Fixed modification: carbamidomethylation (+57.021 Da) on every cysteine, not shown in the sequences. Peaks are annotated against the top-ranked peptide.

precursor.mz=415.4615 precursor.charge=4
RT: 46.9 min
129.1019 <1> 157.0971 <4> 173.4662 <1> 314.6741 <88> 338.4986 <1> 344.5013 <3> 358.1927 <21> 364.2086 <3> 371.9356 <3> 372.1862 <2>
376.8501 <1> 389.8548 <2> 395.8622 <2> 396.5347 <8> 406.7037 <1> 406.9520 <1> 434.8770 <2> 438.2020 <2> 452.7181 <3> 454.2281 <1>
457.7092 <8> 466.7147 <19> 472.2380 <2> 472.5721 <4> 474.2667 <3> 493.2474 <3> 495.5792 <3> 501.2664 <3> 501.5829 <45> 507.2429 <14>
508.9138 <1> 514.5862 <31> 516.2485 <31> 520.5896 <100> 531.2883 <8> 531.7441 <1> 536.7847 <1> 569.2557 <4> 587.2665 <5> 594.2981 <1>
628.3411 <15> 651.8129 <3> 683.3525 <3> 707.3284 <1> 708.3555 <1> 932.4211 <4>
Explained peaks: 474.2667 (y5), 531.2883 (y6), 628.3411 (y7), 314.6741 (y7^2), 364.2086 (y8^2), 501.2664 (y10^2), 536.7847 (y11^2), 358.1927 (y11^3), 594.2981 (y12^2), 396.5347 (y12^3), 651.8129 (y13^2), 434.8770 (y13^3), 708.3555 (y14^2), 472.5721 (y14^3), 501.5829 (y15^3), 520.5896 (y16^3), 157.0971 (b2), 472.2380 (b5), 587.2665 (b6), 932.4211 (b9), 466.7147 (b9^2), 516.2485 (b10^2), 344.5013 (b10^3), 376.8501 (b11^3), 395.8622 (b12^3), 707.3284 (b15^2), 454.2281 (b5-H2O), 569.2557 (b6-H2O), 457.7092 (b9-H2O^2), 507.2429 (b10-H2O^2), 129.1019 (a2)
Sequences that fit:
#1 VGSLDN(deam)AHHVPGGGNVK (0.99)
PTMs: deamidation on N6
Elemental formula: C70H111N23O24
Monoisotopic mass: 1657.8172 Da
Error: -0.2 ppm
Matched intensity: 87%
Cleavages seen: 12 of 16
Protein match: Microtubule-associated protein 2 (Map2, P20357)
Location: 1741-1757

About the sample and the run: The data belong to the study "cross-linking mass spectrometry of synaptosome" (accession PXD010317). Source species: Mus musculus. Enzyme used for proteolysis: trypsin. How were the spectra acquired? On LTQ Orbitrap Elite, using CID.